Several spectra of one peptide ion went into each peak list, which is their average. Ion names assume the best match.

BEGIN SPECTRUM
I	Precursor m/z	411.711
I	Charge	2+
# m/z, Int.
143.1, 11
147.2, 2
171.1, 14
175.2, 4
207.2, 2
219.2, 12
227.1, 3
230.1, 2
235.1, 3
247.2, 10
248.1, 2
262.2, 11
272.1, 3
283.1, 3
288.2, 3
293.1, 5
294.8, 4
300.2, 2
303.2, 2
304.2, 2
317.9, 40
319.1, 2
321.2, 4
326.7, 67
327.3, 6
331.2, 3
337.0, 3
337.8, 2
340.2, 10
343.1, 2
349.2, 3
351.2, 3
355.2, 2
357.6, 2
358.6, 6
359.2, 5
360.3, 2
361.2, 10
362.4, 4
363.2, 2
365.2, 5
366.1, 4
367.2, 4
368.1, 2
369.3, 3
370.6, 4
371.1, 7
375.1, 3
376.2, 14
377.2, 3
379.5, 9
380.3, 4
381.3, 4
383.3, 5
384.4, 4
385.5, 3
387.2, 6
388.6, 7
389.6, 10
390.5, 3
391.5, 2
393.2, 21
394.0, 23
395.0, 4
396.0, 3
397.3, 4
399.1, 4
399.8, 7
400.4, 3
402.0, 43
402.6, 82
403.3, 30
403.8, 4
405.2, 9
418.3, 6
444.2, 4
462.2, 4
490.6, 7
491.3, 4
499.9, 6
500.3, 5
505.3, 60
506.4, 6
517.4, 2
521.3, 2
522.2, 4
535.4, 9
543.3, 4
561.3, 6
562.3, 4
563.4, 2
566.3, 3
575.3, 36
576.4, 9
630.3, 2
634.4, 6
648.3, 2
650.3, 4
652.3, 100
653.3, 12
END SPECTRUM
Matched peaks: 143.1 is a2, 171.1 is b2, 175.2 is y1, 262.2 is y2, 326.7 is y6^2, 361.2 is y3, 362.4 is y3+i, 376.2 is y7^2, 387.2 is b4-H2O, 402.6 is p-H2O^2, 405.2 is b4, 444.2 is b5-H2O, 462.2 is b5, 505.3 is y5, 506.4 is y5+i, 543.3 is b6-H2O, 561.3 is b6, 630.3 is b7-H2O, 648.3 is b7, 652.3 is y6, 653.3 is y6+i
Rank 1: AVM[Oxidation]SGVSR - very high
Theoretical neutral mass: 821.4065 Da | Matched intensity: 46% | Bond coverage: 7 of 7 | Protein: 2-isopropylmalate synthase (leu3, O59736) | Protein's organism: Schizosaccharomyces pombe

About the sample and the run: Derived from Schizosaccharomyces pombe. Acquired with CID fragmentation. Expect fragment mass errors of up to 0.5 m/z.